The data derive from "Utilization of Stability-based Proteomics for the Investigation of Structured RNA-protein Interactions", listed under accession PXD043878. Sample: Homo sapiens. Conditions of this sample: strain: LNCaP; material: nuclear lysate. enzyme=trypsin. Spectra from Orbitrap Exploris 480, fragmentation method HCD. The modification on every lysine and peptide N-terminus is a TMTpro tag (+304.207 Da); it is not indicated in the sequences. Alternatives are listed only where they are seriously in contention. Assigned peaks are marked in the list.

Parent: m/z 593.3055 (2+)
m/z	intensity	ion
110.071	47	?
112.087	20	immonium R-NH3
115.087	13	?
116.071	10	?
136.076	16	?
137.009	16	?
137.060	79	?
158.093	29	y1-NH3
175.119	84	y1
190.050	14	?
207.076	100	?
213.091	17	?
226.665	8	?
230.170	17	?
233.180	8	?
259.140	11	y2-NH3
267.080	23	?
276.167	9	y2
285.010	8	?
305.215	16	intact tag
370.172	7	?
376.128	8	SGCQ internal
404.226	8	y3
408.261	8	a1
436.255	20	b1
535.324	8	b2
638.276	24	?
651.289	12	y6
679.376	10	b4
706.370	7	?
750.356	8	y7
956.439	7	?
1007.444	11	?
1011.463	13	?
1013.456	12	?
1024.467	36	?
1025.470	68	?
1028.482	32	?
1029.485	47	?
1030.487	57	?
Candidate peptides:
  MVSGCQTR (0.99)
Formula: C41[13C]7H85N13[15N]2O15S2 | Theoretical neutral mass: 1184.5967 Da | Precursor error: -0.2 ppm | Bonds covered: 6 of 7 | Observed mass: 1184.596 Da | Order not fixed by the main ion series: S3-G4